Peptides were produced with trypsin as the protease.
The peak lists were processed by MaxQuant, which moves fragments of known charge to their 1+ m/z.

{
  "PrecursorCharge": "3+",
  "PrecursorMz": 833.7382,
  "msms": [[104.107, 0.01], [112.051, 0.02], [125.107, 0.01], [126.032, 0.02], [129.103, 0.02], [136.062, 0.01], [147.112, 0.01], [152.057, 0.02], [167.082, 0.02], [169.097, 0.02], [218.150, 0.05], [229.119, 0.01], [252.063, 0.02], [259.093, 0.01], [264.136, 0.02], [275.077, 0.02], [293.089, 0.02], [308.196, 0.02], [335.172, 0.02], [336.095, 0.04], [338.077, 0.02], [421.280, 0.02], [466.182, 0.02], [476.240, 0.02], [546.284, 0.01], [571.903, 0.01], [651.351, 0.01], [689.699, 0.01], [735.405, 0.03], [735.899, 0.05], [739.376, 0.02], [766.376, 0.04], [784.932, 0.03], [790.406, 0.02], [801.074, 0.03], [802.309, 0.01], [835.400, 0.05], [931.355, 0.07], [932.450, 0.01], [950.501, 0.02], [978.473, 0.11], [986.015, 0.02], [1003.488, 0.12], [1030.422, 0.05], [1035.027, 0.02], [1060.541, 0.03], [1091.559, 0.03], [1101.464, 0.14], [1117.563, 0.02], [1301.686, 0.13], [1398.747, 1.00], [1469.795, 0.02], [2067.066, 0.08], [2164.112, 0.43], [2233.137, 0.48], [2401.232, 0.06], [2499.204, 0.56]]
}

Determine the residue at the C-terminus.
K, lysine.

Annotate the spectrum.
147.112 -> y1 +K, 218.150 -> y2 +A, 476.240 -> y4 +EE, 790.406 -> y7 +AKD, 978.473 -> y9 +ST, 1091.559 -> y10 +I, 546.284 -> y10++, 1301.686 -> y12 +PL, 651.351 -> y12++, 1398.747 -> y13 +P, 1469.795 -> y14 +A, 735.405 -> y14++, 784.932 -> y15++ +V, 2067.066 -> y20, 2164.112 -> y21 +P, 169.097 -> b2 +AP, 336.095 -> b3 +S[+79.9663], 802.309 -> b8, 931.355 -> b9 +E, 1030.422 -> b10 +V, 1101.464 -> b11 +A, 129.103 -> y1-H2O, 2233.137 -> y22-H3PO4, 335.172 -> b4-H3PO4, 932.450 -> b10-H3PO4, 1003.488 -> b11-H3PO4, 801.074 -> precursor-H3PO4+++, 2499.204 -> precursor, 229.119 -> internal EV, 259.093 -> internal EE, 308.196 -> internal PPL, 421.280 -> internal PPLI

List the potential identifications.
- APS[+79.9663]PPASNEVAPPLISTAKDEEAK, 99%

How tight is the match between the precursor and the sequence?
The calculated m/z is 833.7387, so the error is -0.6 ppm.

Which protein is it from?
AAA+ ATPase domain-containing protein (A0A913YN07), residues 14 to 37.

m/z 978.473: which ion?
m/z 978.473: y9, the last 9 residues (STAKDEEAK), charge 1+.

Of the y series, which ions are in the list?
y1, y2, y4, y7, y9, y10, y12, y13, y14, y15, y20 and y21.